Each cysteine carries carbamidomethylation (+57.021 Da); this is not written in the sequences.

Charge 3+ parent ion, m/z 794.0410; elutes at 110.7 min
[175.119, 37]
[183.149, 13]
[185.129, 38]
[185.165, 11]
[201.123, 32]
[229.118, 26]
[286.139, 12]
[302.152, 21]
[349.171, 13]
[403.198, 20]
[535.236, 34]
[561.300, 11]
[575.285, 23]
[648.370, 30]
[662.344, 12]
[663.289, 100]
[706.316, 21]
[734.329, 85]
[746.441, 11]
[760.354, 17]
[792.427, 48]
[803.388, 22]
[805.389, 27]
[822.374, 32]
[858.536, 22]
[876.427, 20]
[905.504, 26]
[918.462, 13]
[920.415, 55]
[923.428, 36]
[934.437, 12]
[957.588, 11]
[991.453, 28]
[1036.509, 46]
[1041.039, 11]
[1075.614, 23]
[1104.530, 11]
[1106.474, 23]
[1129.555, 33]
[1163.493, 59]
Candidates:
- LDPTYAAAMVALGDAWAGAGESDK (confident)
Mods: none | Elemental formula: C104H158N26O36S | Precursor mass error: -1.7 ppm | Protein: Tetratricopeptide repeat protein (MXAN_1241, Q1DCX3) | Position in protein: 96-119 | Order not shown by the fragments: L1-D2, P3-A8, V10-A11, G18-A19, G20-E21, S22-K24
Labelled peaks: {"185.129": "int. AL", "201.123": "a2", "229.118": "b2", "286.139": "int. LGD", "302.152": "int. AMV", "349.171": "y3", "535.236": "y5", "575.285": "int. PTYAAA", "663.289": "y7", "734.329": "y8", "803.388": "b8", "920.415": "y9", "934.437": "b9", "991.453": "y10", "1104.530": "b11", "1106.474": "y11", "1163.493": "y12"}

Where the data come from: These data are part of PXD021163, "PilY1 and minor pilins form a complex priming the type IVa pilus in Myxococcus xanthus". Taxon: Myxococcus xanthus DK 1622. Sample details: strain: DK1622 derivative. Enzymatic digestion was performed using trypsin. Instrument used: Q Exactive.